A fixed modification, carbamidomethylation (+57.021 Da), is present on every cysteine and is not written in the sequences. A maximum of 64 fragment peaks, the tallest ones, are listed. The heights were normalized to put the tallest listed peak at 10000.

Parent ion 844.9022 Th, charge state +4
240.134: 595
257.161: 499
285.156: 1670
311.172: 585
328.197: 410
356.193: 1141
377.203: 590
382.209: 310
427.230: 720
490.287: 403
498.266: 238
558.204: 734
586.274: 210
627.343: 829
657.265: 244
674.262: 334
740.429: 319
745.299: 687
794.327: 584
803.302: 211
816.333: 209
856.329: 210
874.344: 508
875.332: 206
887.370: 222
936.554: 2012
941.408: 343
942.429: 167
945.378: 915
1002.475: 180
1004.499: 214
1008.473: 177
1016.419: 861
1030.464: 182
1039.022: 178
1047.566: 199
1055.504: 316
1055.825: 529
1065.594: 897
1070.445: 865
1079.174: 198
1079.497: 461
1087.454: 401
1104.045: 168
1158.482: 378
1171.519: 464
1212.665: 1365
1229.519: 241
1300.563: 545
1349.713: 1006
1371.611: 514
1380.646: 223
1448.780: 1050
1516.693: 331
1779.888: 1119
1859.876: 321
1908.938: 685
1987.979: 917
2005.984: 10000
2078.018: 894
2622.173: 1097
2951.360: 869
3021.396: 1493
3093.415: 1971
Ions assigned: [(377.203, "y3 +TEK"), (490.287, "y4 +L"), (627.343, "y5 +H"), (740.429, "y6 +I"), (936.554, "y8 +PV"), (1065.594, "y9 +E"), (1212.665, "y10 +F"), (1349.713, "y11 +H"), (1448.780, "y12 +V"), (1779.888, "y15 +SED"), (1908.938, "y16 +E"), (2005.984, "y17 +P"), (1039.022, "y18²⁺ +A"), (2622.173, "y23"), (3021.396, "y27"), (285.156, "b4"), (356.193, "b5 +A"), (427.230, "b6 +A"), (498.266, "b7 +A"), (1171.519, "b13"), (586.274, "b13²⁺"), (1300.563, "b14 +E"), (1371.611, "b15 +A"), (1987.979, "y17-H2O"), (257.161, "a4"), (328.197, "a5"), (558.204, "int. PESED")]
Best match: AAAAAAAEKGEDDEAPESEDVHFEPVIHLTEK (high)
Elemental formula: C145H222N38O55 | Theoretical neutral mass: 3375.5743 Da | Share of listed intensity explained: 66% | Bonds covered: 19 of 31 | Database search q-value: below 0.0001 | Protein: RanBD1 domain-containing protein (SMACR_01879, A0A8S8ZYP0) | Observed mass: 3375.580 Da

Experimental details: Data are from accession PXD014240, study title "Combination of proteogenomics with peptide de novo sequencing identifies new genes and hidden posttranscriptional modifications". The sample comes from Sordaria macrospora. Recorded for this sample: strain: R19027 (wild type); genotype: wild type; genome: PRJNA391581; material: mycelium; time: 7 days; medium: BMM liquid medium; method: trypsin digestion, pH 8. Proteolytic enzyme: trypsin.